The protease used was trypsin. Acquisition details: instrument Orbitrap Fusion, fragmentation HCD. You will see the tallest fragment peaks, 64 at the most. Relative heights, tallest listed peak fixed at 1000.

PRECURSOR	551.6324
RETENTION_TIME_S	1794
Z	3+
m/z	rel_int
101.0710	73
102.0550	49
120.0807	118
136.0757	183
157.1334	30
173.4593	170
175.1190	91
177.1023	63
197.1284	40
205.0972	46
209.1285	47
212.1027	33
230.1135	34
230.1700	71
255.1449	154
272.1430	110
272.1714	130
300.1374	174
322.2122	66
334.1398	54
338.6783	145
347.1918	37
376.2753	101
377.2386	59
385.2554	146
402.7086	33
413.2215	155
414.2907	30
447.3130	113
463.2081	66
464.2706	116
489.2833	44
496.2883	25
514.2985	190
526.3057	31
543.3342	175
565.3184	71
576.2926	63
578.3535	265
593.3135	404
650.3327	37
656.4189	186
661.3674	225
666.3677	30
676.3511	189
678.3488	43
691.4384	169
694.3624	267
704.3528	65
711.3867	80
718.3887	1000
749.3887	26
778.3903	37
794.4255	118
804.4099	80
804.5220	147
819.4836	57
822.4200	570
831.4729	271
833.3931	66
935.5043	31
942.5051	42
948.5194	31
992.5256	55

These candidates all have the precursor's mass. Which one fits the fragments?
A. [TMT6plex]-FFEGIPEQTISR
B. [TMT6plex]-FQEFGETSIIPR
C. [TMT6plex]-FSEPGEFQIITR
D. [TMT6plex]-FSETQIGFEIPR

D, which is [TMT6plex]-FSETQIGFEIPR. How many b and y ions does each candidate match? 2 for A, 4 for B, 4 for C and 14 for D.

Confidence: 99%
Annotation: Q immonium 101.0710 | E immonium 102.0550 | F immonium 120.0807 | y1 175.1190 | GF-CO internal 177.1023 | GF internal 205.0972 | TQ-H2O internal 212.1027 | TQ internal 230.1135 | intact tag 230.1700 | y2-NH3 255.1449 | y2 272.1714 | GFE internal 334.1398 | b1 377.2386 | y3 385.2554 | b2 464.2706 | y4-H2O 496.2883 | y4 514.2985 | a3 565.3184 | b3 593.3135 | y5 661.3674 | a4 666.3677 | b4-H2O 676.3511 | b4 694.3624 | y6 718.3887 | a5 794.4255 | b5-H2O 804.4099 | b5 822.4200 | y7 831.4729 | b6 935.5043 | y8-NH3 942.5051 | b7 992.5256